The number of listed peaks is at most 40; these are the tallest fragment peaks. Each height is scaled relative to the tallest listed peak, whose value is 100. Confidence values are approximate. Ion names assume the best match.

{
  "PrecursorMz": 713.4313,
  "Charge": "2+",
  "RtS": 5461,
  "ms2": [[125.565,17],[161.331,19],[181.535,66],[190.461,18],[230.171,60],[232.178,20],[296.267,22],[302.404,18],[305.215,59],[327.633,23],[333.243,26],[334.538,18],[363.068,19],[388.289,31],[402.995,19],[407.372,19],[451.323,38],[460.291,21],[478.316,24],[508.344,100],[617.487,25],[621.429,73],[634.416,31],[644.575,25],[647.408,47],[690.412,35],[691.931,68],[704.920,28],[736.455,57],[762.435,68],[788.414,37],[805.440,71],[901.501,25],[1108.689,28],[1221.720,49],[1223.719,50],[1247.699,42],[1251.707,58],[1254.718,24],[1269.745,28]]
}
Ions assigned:
508.34: y2
621.43: y3
805.44: b6
305.22: intact tag
451.32: y1
704.92: precursor-NH3^2
Interpretation: (+304.21)-ATGAEALGK(+304.21) (low)
Observed mass: 1424.848 Da

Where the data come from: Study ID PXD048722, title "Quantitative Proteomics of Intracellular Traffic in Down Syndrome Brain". Taxonomy: Mus musculus. Sample conditions: strain: Ts65Dn x B6C3F1 offspring; material: cerebral cortex synaptic fraction; extract: Triton-insoluble synaptic fraction. Enzymatic digestion was performed using trypsin. Instrument for these spectra: Orbitrap Fusion.